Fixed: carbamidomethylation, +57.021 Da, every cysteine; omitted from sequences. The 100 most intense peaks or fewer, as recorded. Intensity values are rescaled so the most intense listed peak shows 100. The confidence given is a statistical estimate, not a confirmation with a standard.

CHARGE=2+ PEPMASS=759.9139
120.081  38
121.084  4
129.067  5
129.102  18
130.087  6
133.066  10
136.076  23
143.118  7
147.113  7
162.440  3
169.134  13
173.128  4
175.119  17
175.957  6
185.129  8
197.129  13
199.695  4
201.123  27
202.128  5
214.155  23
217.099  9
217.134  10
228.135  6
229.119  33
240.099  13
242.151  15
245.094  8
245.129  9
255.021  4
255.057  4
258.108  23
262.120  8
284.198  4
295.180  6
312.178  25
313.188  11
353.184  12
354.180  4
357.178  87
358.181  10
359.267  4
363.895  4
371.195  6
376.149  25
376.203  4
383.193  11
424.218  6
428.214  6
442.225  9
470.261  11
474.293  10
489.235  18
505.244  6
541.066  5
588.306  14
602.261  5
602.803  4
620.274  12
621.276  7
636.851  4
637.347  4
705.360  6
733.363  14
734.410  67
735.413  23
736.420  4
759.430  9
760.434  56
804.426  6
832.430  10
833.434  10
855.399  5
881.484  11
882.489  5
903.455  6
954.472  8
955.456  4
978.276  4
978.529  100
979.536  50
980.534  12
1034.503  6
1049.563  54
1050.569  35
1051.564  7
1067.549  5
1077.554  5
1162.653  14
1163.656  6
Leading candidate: VEQIAPFPYDLVK - confident
PTMs: none | Formula: C73H111N15O20 | Theoretical neutral mass: 1517.8130 Da | Intensity explained: 70% | Neutral mass: 1517.813 Da
Peak annotations: 978.529 is y_8, 357.178 is b_3, 734.410 is y_6, 1049.563 is y_9, 979.536 is y_8 isotope, 120.081 is immonium F, 1050.569 is y_9 isotope, 229.119 is b_2, 201.123 is a_2, 376.149 is int. PYD, 258.108 is int. EQ, 214.155 is int. QI-CO, 136.076 is immonium Y, 735.413 is y_6 isotope, 489.235 is int. PYDL, 129.102 is y_1-H2O, 242.151 is int. QI, 1162.653 is y_10, 588.306 is int. PYDLV, 240.099 is int. EQ-H2O, 620.274 is int. PFPYD, 980.534 is y_8 2nd isotope, 353.184 is int. EQI-H2O, 470.261 is b_4, 313.188 is int. QIA, 881.484 is y_7, 358.181 is b_3 isotope, 474.293 is y_4, 217.134 is int. PF-CO, 245.129 is int. PF, 185.129 is int. IA, 621.276 is int. PFPYD isotope, 147.113 is y_1, 1051.564 is y_9 2nd isotope, 371.195 is int. EQI, 130.087 is y_1-NH3, 505.244 is int. PFPY, 1163.656 is y_10 isotope, 882.489 is y_7 isotope, 202.128 is a_2 isotope, 636.851 is y_11-H2O^2, 736.420 is y_6 2nd isotope, 121.084 is immonium F isotope, 359.267 is y_3

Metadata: The protease here was trypsin. Tandem mass spectra were obtained on Q Exactive HF.